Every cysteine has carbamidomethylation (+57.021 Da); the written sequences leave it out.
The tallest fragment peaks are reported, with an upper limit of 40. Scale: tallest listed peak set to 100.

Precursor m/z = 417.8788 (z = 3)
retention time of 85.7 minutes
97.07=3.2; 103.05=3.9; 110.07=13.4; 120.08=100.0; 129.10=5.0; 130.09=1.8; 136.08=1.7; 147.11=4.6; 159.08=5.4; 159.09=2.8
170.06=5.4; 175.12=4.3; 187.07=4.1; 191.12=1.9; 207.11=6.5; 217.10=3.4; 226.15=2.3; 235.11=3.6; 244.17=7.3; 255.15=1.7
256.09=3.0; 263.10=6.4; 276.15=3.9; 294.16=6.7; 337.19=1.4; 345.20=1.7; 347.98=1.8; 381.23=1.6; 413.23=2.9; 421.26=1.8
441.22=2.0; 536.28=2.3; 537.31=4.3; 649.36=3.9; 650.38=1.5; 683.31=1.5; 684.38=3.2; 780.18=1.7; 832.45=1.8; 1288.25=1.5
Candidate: FDASFFGVHPK
Confidence in the match: 0.99
Other possibilities: n/a
Chemical formula: C61H82N14O15
Share of listed intensity explained: 73%
Source protein: Fatty acid synthase (FASN, P49327)
Order taken from the database: F1-D2, A3-F5, G7-V8
Fragment assignments: 147.11 (y1); 244.17 (y2); 381.23 (y3); 191.12 (y3++); 537.31 (y5); 684.38 (y6); 263.10 (b2); 129.10 (y1-H2O); 130.09 (y1-NH3); 226.15 (y2-H2O); 235.11 (a2); 159.08 (internal-AS); 187.07 (internal-DA); 294.16 (internal-GVH); 441.22 (internal-FGVH); 110.07 (immonium H); 120.08 (immonium F)

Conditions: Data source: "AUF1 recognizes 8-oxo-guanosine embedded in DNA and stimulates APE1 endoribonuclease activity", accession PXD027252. This one is from Homo sapiens. Conditions of this sample: treatment: bait: dsDNA with 8-oxo-riboG. The protein sample was treated with trypsin for digestion. For these measurements the instrument was Q Exactive and fragmentation was done by HCD.